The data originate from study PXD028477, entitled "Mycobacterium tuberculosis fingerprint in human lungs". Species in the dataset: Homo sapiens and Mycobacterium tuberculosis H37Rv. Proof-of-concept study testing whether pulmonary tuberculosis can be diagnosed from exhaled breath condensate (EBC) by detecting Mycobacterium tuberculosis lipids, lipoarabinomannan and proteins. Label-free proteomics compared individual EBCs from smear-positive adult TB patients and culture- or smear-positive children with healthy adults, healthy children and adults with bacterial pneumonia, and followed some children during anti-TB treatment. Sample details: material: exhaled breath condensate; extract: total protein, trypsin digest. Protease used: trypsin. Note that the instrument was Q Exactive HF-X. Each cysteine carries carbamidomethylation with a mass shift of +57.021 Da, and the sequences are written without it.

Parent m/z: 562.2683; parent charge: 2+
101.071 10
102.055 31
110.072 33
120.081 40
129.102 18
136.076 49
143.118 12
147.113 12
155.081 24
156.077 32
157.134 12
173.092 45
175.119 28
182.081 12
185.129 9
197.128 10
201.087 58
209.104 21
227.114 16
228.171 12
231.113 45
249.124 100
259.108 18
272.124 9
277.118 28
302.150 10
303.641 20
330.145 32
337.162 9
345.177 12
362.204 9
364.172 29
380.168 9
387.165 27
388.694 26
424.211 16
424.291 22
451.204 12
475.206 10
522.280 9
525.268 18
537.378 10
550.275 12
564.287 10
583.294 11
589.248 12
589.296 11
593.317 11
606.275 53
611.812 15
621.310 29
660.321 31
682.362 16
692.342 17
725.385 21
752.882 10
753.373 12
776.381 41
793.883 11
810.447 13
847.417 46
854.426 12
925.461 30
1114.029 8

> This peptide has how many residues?
Number of residues: 10.

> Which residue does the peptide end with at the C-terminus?
H, that is, histidine.

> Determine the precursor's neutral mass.
1122.522 Da [(m/z − 1.00728) × 2].

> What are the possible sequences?
- EFAGLNQHAH (99%)

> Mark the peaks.
- 156.077: y1
- 227.114: y2
- 364.172: y3
- 606.275: y5
- 303.641: y5^2
- 776.381: y7
- 388.694: y7^2
- 847.417: y8
- 424.211: y8^2
- 277.118: b2
- 209.104: y2-H2O
- 475.206: y4-NH3
- 589.248: y5-NH3
- 259.108: b2-H2O
- 330.145: b3-H2O
- 387.165: b4-H2O
- 102.055: a1
- 249.124: a2
- 337.162: internal QHA
- 380.168: internal NQH
- 451.204: internal NQHA
- 101.071: immonium Q
- 110.072: immonium H
- 120.081: immonium F

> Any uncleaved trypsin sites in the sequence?
No, none.

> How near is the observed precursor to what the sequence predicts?
Taking 562.2676 as the calculated m/z, the error equals +1.2 ppm.

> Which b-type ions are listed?
b2.